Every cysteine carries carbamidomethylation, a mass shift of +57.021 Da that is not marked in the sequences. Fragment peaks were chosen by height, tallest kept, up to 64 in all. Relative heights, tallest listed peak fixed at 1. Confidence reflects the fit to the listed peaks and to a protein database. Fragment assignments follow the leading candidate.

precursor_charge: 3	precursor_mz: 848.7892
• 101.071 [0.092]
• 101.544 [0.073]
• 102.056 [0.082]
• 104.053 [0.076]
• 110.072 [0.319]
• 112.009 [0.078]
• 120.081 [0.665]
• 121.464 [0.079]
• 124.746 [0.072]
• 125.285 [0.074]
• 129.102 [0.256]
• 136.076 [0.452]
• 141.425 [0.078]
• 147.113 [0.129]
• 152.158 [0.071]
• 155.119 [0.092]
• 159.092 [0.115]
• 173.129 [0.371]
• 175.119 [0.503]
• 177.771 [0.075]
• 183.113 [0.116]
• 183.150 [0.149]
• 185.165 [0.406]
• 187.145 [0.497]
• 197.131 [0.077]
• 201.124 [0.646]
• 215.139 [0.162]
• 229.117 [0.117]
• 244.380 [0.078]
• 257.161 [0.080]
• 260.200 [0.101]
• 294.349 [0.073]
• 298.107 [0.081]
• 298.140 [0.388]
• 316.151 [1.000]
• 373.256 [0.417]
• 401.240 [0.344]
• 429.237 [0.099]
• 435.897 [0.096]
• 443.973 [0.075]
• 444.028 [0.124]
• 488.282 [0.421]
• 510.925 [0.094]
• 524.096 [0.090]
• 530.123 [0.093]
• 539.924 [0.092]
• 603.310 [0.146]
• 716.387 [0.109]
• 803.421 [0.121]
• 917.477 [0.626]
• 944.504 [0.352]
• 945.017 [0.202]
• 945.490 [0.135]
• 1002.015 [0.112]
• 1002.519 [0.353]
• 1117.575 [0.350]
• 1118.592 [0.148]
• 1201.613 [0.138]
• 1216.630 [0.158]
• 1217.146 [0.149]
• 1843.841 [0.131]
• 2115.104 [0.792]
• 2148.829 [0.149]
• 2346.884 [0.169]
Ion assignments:
  175.119 y1 +R
  373.256 y3 +VV
  488.282 y4 +D
  603.310 y5 +D
  716.387 y6 +L
  803.421 y7 +S
  917.477 y8 +N
  1117.575 y10 +TV
  944.504 y17^2+
  1002.015 y18^2+ +D
  201.124 b2 +LS
  316.151 b3 +D
  429.237 b4 +I
  1201.613 b11
  257.161 y2-NH3
  183.113 b2-H2O
  298.140 b3-H2O
  173.129 a2
  401.240 a4
  187.145 internal-IT-CO
  215.139 internal-IT
  229.117 internal-DI
Candidates, best first:
  LSDIIDSSVRDIITVNSLDDVVR 0.99
Molecular formula: C108H186N30O40
Explained intensity: 51%
Backbone bonds with an ion: 14 of 22
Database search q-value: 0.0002
Source protein: Protein HflC (HMPREF9195_02292, A0AA87NSV3)
Location: 125-147

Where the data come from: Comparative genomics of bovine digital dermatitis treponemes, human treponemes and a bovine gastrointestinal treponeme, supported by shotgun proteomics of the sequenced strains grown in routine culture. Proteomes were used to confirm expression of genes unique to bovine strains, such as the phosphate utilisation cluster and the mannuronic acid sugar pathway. Sample conditions: material: cell pellet. Digested with trypsin. The instrument used was Q Exactive.